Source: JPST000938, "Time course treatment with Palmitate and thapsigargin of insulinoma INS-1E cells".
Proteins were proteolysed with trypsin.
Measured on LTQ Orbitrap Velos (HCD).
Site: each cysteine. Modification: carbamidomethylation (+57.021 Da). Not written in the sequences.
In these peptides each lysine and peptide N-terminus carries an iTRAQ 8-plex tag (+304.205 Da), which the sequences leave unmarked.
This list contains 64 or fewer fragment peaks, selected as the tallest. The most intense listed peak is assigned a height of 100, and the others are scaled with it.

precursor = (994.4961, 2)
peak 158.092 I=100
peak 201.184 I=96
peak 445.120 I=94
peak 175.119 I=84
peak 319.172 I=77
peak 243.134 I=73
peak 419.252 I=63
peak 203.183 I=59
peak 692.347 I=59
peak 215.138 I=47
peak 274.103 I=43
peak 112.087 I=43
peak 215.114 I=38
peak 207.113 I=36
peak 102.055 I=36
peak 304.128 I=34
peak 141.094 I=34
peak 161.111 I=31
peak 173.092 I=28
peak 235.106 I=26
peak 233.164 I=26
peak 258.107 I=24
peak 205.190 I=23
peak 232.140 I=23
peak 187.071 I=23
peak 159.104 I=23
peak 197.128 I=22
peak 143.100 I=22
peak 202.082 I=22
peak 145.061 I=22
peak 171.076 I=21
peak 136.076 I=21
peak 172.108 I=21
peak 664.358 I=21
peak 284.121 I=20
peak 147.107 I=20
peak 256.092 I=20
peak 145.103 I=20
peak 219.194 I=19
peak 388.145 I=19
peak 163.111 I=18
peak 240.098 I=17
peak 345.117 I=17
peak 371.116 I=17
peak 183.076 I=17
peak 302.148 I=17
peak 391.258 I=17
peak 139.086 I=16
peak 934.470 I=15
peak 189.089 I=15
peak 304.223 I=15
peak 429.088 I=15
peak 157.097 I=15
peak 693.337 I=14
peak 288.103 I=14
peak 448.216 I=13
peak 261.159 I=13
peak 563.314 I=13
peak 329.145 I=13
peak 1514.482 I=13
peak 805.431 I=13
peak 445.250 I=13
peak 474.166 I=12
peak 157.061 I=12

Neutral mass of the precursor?
Take the m/z, subtract 1.00728, multiply what remains by 2, and you get 1986.978 Da.

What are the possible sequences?
NSGELEATSSFLESGR
Match probability: 99%

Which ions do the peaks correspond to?
imm. E (102.06), imm. R-NH3 (112.09), y1-NH3 (158.09), y1 (175.12), y2-NH3 (215.11), y2 (232.14), SGE-H2O internal (256.09), SGE internal (274.10), y3-NH3 (302.15), y3 (319.17), a1 (391.26), b1 (419.25), y4 (448.22), b3 (563.31), a4 (664.36), b4 (692.35), b5 (805.43), b6 (934.47)

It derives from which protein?
Telomeric repeat-binding factor 2-interacting protein 1 (Terf2ip, Q5EAN7, Rattus norvegicus), residues 333 to 348.

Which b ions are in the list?
b1, b3, b4, b5 and b6.

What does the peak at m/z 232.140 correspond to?
That peak, m/z 232.140, is y2: the last 2 residues (GR), charge 1+.

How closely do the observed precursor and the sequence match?
The calculated m/z comes out at 994.4973, for an error of -1.2 ppm.